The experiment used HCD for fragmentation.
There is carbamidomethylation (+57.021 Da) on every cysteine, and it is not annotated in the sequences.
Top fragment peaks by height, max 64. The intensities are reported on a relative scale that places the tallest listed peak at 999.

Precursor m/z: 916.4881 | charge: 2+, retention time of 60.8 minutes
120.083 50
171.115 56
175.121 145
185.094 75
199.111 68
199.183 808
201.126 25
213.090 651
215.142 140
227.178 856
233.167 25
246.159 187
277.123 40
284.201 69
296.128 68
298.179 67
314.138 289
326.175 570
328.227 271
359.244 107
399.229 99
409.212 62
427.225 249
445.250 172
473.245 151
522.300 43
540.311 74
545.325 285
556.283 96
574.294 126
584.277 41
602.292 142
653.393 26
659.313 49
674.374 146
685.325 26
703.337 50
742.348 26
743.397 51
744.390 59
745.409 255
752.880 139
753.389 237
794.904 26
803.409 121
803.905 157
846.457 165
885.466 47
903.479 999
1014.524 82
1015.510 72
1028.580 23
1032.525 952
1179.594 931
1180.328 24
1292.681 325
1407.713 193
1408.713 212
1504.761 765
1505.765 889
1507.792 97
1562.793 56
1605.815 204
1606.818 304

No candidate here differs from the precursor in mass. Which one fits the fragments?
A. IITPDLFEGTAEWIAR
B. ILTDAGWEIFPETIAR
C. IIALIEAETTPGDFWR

Answer: A
Matched fragment ions of the b and y series: 20 for A, 9 for B and 4 for C.

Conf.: 0.99
Peak annotations: {"175.12": "y1", "246.16": "y2", "359.24": "y3", "545.33": "y4", "674.37": "y5", "745.41": "y6", "846.46": "y7", "903.48": "y8", "1032.53": "y9", "1179.59": "y10", "1292.68": "y11", "1407.71": "y12", "1504.76": "y13", "752.88": "y13²⁺", "1605.82": "y14", "803.41": "y14²⁺", "227.18": "b2", "328.23": "b3", "540.31": "b5", "653.39": "b6", "885.47": "y8-H2O", "522.30": "b5-H2O", "199.18": "a2", "171.12": "int TP-CO", "185.09": "int PD-CO", "199.11": "int TP", "213.09": "int PD", "215.14": "int IT", "277.12": "int FE", "296.13": "int TPD-H2O", "314.14": "int TPD", "326.18": "int PDL", "427.23": "int ITPD", "473.25": "int PDLF", "602.29": "int PDLFE", "659.31": "int PDLFEG", "120.08": "imm. F", "803.91": "y14²⁺ isotope", "1408.71": "y12 isotope", "1505.77": "y13 isotope", "1606.82": "y14 isotope"}